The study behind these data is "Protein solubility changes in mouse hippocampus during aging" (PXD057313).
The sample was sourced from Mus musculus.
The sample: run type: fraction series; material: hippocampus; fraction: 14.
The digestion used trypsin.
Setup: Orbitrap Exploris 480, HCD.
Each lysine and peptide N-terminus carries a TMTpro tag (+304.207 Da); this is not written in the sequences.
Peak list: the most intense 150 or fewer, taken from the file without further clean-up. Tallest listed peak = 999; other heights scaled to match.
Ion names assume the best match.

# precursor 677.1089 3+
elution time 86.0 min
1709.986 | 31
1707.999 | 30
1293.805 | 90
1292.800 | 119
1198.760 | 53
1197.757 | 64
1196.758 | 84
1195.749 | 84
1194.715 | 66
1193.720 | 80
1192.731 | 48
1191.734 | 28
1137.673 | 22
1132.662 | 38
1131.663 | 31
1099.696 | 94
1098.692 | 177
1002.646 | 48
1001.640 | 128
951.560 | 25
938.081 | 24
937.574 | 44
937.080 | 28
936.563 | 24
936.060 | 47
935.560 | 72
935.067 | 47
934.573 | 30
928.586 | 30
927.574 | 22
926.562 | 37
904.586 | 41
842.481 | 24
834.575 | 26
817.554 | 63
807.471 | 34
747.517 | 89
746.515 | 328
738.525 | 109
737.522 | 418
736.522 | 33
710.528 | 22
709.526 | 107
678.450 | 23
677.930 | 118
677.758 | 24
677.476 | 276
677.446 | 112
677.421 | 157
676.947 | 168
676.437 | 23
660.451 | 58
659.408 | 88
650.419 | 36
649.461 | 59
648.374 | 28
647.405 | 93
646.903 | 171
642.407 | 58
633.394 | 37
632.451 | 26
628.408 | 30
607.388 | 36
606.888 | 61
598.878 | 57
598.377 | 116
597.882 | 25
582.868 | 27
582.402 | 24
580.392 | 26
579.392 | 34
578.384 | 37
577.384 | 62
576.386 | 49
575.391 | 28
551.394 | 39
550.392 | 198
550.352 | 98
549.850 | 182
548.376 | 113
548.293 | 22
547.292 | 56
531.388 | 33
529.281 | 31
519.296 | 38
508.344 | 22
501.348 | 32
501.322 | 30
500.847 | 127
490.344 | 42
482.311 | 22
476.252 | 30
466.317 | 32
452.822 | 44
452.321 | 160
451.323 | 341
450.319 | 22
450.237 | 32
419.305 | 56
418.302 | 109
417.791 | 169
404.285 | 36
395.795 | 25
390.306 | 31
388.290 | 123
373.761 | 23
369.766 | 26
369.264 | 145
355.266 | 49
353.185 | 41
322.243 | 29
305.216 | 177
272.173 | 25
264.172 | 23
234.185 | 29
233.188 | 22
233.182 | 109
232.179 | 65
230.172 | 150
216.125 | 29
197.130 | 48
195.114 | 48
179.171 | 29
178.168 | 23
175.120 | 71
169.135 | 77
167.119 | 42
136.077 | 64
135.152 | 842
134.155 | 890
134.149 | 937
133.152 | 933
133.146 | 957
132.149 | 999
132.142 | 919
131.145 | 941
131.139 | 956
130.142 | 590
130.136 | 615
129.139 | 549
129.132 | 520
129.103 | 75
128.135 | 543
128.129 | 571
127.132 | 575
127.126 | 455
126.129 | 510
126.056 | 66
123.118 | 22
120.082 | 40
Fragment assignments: 451.323 -> y(1); 550.392 -> y(2); 649.461 -> y(3); 746.515 -> y(4); 373.761 -> y(4)²⁺; 817.554 -> y(5); 904.586 -> y(6); 1001.640 -> y(7); 501.322 -> y(7)²⁺; 1098.692 -> y(8); 549.850 -> y(8)²⁺; 1195.749 -> y(9); 598.377 -> y(9)²⁺; 1292.800 -> y(10); 646.903 -> y(10)²⁺; 737.522 -> b(1); 369.264 -> b(1)²⁺; 834.575 -> b(2); 417.791 -> b(2)²⁺; 466.317 -> b(3)²⁺; 606.888 -> b(6)²⁺; 642.407 -> b(7)²⁺; 597.882 -> b(6)-H2O²⁺; 709.526 -> a(1); 167.119 -> int. PP-CO; 169.135 -> int. PV-CO; 195.114 -> int. PP; 197.130 -> int. PV; 353.185 -> int. PPSA; 450.237 -> int. PPPSA; 476.252 -> int. PPPPS; 547.292 -> int. PPPPSA; 305.216 -> tag ion; 126.129 -> tag reporter; 127.126 -> tag reporter; 127.132 -> tag reporter; 128.129 -> tag reporter; 128.135 -> tag reporter; 129.132 -> tag reporter; 129.139 -> tag reporter; 130.136 -> tag reporter; 130.142 -> tag reporter; 131.139 -> tag reporter; 131.145 -> tag reporter; 132.142 -> tag reporter; 132.149 -> tag reporter; 133.146 -> tag reporter; 133.152 -> tag reporter; 134.149 -> tag reporter; 134.155 -> tag reporter; 135.152 -> tag reporter; 369.766 -> b(1)²⁺ isotope; 548.293 -> int. PPPPSA isotope; 550.352 -> y(8)²⁺ isotope; 551.394 -> y(2) isotope; 598.878 -> y(9)²⁺ isotope; 607.388 -> b(6)²⁺ isotope; 647.405 -> y(10)²⁺ isotope; 710.528 -> a(1) isotope; 738.525 -> b(1) isotope; 747.517 -> y(4) isotope; 1002.646 -> y(7) isotope; 1099.696 -> y(8) isotope; 1196.758 -> y(9) isotope; 1197.757 -> y(9) 2nd isotope; 1198.760 -> y(9) 3rd isotope; 1293.805 -> y(10) isotope
Match: KPPPPSAPVVK
Probability correct: 0.99
Competing matches: -
Mods: only the fixed ones
Monoisotopic mass: 2028.2917 Da
Mass error: +6.5 ppm
Matched intensity: 80%
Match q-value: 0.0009
Protein: SH3 domain-containing kinase-binding protein 1 (Sh3kbp1, Q8R550)
Species: Mus musculus
Order not fixed by the main ion series: none